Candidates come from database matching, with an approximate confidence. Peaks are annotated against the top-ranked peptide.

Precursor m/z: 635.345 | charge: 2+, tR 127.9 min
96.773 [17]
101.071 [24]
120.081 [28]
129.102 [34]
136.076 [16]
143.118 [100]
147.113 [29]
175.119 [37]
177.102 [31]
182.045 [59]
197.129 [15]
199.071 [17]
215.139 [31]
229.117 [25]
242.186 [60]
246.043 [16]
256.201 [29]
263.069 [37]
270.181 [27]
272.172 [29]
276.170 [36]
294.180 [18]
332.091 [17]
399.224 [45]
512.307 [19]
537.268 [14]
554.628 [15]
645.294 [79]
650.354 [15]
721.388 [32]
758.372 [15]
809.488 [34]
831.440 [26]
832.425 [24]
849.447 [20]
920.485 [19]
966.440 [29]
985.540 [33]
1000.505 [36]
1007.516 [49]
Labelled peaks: 175.119 is y1 +R; 645.294 is y6; 758.372 is y7 +I; 1000.505 is y9 +EL; 270.181 is b2 +[+57.0215]-LV; 399.224 is b3 +E; 512.307 is b4 +L; 143.118 is a1; 242.186 is a2
Candidate: [+57.0215]-LVELIPGSNDR
Conf.: 70%
Precursor neutral mass: 1268.675 Da

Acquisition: Recorded for this sample: organism: Synechococcus; treatment: cyanophage infection. The proteins underwent trypsin digestion. How were the spectra acquired? On Q Exactive, using HCD.